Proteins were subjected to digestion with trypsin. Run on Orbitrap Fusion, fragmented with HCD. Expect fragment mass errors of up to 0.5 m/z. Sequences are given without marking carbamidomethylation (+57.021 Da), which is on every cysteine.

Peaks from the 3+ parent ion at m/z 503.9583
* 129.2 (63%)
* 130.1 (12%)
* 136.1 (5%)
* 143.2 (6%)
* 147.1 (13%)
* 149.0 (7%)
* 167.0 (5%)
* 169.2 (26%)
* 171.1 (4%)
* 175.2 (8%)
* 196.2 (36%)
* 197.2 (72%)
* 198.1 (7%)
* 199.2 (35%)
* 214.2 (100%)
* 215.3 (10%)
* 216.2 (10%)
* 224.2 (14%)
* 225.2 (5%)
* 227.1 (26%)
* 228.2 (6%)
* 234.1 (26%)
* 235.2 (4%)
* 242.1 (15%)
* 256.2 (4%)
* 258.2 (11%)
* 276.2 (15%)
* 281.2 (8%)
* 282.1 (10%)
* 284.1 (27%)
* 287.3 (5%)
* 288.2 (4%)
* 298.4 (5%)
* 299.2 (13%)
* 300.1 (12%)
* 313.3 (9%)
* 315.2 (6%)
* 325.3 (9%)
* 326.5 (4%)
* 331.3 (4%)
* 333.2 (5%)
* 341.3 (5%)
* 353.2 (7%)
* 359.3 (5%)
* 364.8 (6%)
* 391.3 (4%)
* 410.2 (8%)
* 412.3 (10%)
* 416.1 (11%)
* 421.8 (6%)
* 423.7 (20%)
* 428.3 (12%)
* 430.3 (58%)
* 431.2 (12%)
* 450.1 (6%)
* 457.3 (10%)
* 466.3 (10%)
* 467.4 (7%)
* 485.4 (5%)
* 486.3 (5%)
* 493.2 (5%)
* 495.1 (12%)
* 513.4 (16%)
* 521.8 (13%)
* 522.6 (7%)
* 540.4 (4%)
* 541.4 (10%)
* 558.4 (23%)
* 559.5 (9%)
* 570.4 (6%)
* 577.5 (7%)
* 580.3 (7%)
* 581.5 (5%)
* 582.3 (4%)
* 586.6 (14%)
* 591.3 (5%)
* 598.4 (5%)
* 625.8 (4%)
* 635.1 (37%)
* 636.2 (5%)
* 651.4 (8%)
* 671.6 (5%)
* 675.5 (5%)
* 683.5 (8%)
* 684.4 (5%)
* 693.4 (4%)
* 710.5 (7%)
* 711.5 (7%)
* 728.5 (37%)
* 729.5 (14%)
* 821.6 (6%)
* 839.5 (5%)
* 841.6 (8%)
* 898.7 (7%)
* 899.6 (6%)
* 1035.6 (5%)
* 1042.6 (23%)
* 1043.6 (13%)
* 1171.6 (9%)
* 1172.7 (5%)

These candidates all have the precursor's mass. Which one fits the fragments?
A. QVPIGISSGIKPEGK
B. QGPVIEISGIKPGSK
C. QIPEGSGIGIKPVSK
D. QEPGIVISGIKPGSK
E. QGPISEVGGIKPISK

Choice C, QIPEGSGIGIKPVSK. Match counts for b and y ions: 14 for A, 5 for B, 22 for C, 6 for D and 6 for E.

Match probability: 0.99
Marked peaks: 129.2 = y1-H2O, 147.1 = y1, 214.2 = a2, 224.2 = b2-H2O, 234.1 = y2, 242.1 = b2, 281.2 = y8 3+, 315.2 = y3-H2O, 333.2 = y3, 364.8 = y7 2+, 412.3 = y8-H2O 2+ or y4-H2O, 423.7 = y13 3+, 430.3 = y4, 431.2 = y4 13C, 493.2 = y10 2+, 521.8 = y11 2+, 540.4 = y5-H2O, 558.4 = y5, 559.5 = y5 13C, 586.6 = y12 2+, 635.1 = y13 2+, 710.5 = y7-H2O, 728.5 = y7, 729.5 = y7 13C, 839.5 = b9, 841.6 = y8, 898.7 = y9, 1042.6 = y11, 1043.6 = y11 13C, 1171.6 = y12, 1172.7 = y12 13C